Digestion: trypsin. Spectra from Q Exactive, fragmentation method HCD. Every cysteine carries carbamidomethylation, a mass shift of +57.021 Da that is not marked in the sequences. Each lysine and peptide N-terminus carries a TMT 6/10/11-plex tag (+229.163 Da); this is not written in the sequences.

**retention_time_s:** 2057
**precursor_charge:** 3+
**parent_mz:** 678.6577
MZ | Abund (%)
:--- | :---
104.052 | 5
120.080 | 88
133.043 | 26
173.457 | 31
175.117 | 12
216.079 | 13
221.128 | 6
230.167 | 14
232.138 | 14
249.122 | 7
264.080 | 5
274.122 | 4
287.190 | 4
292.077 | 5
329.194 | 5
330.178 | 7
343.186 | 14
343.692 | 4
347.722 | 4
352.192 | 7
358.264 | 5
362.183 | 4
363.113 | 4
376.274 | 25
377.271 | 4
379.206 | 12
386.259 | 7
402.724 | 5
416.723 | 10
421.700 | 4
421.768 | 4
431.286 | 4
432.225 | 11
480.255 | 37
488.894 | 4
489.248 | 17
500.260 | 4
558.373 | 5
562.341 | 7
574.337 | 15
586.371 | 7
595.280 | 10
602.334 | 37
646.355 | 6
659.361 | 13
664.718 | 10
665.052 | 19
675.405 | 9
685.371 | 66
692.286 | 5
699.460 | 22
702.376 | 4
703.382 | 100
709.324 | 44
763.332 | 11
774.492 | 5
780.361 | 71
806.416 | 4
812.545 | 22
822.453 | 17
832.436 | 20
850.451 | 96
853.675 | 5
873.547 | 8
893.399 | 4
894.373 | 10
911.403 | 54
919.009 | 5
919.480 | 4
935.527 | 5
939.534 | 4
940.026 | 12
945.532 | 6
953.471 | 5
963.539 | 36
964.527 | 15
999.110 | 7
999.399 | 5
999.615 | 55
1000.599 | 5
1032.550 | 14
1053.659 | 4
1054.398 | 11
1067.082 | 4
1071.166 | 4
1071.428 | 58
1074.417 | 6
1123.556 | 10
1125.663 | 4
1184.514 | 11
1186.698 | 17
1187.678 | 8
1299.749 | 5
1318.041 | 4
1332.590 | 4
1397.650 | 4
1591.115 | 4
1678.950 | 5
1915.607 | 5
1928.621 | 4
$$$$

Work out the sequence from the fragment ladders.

The precursor at m/z 678.6577 with charge 3+ has a neutral mass of 2032.951 Da.

y fragments, read from the C-terminus, starting with one water and one proton (19.018):
y1 175.117: +156.099 = R
y2 232.138: +57.021 = G
y3 379.206: +147.068 = F
y4 480.255: +101.049 = T
y5 595.280: +115.025 = D
y6 709.324: +114.044 = N
y7 780.361: +71.037 = A
y8 911.403: +131.042 = M
y9 1071.428: +160.025 = C(+57.02)
y10 1184.514: +113.086 = L/I
From the last y ion up to MH+: 849.44 = an unread stretch

b series, N-terminal residue first, counted from a proton (1.007):
b2 432.225: +431.218 = possibly D + S, after taking off the terminal +229.16 (order not shown)
b3 489.248: +57.023 = G
b4 602.334: +113.086 = L/I
b5 703.382: +101.048 = T
b6 850.451: +147.069 = F
b7 963.539: +113.088 = L/I
b8 1123.556: +160.017 = C(+57.02)

That gives [gap 431.218]GLTFLCMANDTFGR; these steps do not settle the rest. Read L as L or I.

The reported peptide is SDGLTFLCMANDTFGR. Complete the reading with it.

The gap of 431.218 is (tmt)-SD, calculated 431.222.
Total: 2032.955 Da calculated, 2032.951 Da from the precursor.

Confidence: near certain
Annotation:
y1 +R: 175.117
y2 +G: 232.138
y3 +F: 379.206
y4 +T: 480.255
y5 +D: 595.280
y6 +N: 709.324
y7 +A: 780.361
y8 +M: 911.403
y9 +C: 1071.428
y10 +L: 1184.514
b2 +SD: 432.225
b3 +G: 489.248
b4 +L: 602.334
b5 +T: 703.382
b6 +F: 850.451
b7 +L: 963.539
b8 +C: 1123.556
y3-17: 362.183
y6-17: 692.286
y7-17: 763.332
y8-18: 893.399
y8-17: 894.373
y9-17: 1054.398
b5-18: 685.371
b6-18: 832.436
b7-18: 945.532
a4: 574.337
a6: 822.453
int(TF-28): 221.128
int(TF): 249.122
int(LC): 274.122
int(CM): 292.077
int(CMA): 363.113
immonium M: 104.052
immonium F: 120.080
immonium C(cam): 133.043
whole tag: 230.167